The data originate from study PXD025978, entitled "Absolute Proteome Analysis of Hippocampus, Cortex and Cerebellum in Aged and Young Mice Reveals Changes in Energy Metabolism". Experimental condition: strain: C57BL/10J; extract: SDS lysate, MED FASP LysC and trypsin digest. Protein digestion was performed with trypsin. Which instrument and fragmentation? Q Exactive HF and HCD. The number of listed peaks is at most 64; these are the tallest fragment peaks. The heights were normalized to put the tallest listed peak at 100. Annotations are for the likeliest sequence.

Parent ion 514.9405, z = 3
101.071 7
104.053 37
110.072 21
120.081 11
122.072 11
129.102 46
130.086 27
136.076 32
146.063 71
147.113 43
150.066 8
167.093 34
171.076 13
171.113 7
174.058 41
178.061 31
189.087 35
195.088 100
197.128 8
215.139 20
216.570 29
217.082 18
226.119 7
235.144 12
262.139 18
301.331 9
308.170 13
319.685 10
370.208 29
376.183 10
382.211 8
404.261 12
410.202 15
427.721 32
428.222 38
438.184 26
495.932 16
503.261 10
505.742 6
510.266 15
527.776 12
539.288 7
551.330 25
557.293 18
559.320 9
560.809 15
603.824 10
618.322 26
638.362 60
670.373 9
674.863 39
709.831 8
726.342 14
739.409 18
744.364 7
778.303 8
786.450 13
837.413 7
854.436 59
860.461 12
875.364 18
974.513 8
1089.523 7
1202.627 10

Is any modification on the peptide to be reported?
No.

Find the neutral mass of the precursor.
1541.800 Da, calculated as (m/z − 1.00728) × 3.

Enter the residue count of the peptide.
A total of 13 residues.

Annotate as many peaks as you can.
147.113 y1, 262.139 y2, 376.183 y3, 560.809 y9^2, 618.322 y10^2, 674.863 y11^2, 495.932 y12^3, 195.088 b2, 308.170 b3, 382.211 b7^2, 527.776 b9^2, 129.102 y1-H2O, 130.086 y1-NH3, 167.093 a2, 101.071 imm Q, 110.072 imm H, 136.076 imm Y

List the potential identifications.
GHIDALRYQINDK (99%)